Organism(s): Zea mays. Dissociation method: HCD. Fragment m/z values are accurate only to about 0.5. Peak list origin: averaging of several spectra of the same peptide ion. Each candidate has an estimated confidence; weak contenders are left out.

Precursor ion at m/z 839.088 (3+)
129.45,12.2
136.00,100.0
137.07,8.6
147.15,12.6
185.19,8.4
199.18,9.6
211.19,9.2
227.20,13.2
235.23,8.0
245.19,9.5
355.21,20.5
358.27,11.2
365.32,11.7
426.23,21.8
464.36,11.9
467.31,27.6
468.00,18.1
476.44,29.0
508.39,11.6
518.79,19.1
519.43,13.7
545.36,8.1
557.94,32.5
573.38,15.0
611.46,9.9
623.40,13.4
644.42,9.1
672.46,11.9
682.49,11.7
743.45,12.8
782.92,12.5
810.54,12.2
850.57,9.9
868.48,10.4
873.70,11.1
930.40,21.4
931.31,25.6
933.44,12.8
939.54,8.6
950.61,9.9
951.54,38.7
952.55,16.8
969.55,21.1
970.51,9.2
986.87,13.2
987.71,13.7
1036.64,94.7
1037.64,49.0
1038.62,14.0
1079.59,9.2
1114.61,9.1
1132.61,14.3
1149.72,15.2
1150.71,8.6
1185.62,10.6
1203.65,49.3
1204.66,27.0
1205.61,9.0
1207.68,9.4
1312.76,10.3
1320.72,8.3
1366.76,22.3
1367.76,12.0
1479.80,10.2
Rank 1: HGTVLDSGTTYAYLPEQAFVAFK, very high
Modified residues: none | Chemical formula: C117H171N27O35 | Monoisotopic mass: 2514.2431 Da | Matched intensity: 57% | Cleavages seen: 15 of 22 | Residues the ladder does not order: H1-L5, S7-T9, A21-F22
Fragment annotation:
129.45,12.2 <?>
136.00,100.0 <imm Y>
137.07,8.6 <?>
147.15,12.6 <y1>
185.19,8.4 <?>
199.18,9.6 <?>
211.19,9.2 <?>
227.20,13.2 <?>
235.23,8.0 <?>
245.19,9.5 <?>
355.21,20.5 <?>
358.27,11.2 <?>
365.32,11.7 <y3>
426.23,21.8 <?>
464.36,11.9 <y4>
467.31,27.6 <?>
468.00,18.1 <?>
476.44,29.0 <?>
508.39,11.6 <b5>
518.79,19.1 <?>
519.43,13.7 <?>
545.36,8.1 <?>
557.94,32.5 <b11-18^2>
573.38,15.0 <?>
611.46,9.9 <y5>
623.40,13.4 <b6>
644.42,9.1 <?>
672.46,11.9 <?>
682.49,11.7 <y6>
743.45,12.8 <?>
782.92,12.5 <?>
810.54,12.2 <y7>
850.57,9.9 <b9-18>
868.48,10.4 <b9>
873.70,11.1 <?>
930.40,21.4 <?>
931.31,25.6 <?>
933.44,12.8 <?>
939.54,8.6 <y8>
950.61,9.9 <?>
951.54,38.7 <b10-18>
952.55,16.8 <b10-18 M+1>
969.55,21.1 <b10>
970.51,9.2 <b10 M+1>
986.87,13.2 <?>
987.71,13.7 <?>
1036.64,94.7 <y9>
1037.64,49.0 <y9 M+1>
1038.62,14.0 <?>
1079.59,9.2 <?>
1114.61,9.1 <b11-18>
1132.61,14.3 <b11>
1149.72,15.2 <y10>
1150.71,8.6 <y10 M+1>
1185.62,10.6 <?>
1203.65,49.3 <b12>
1204.66,27.0 <b12 M+1>
1205.61,9.0 <?>
1207.68,9.4 <?>
1312.76,10.3 <y11>
1320.72,8.3 <?>
1366.76,22.3 <b13 or y12-17>
1367.76,12.0 <?>
1479.80,10.2 <b14>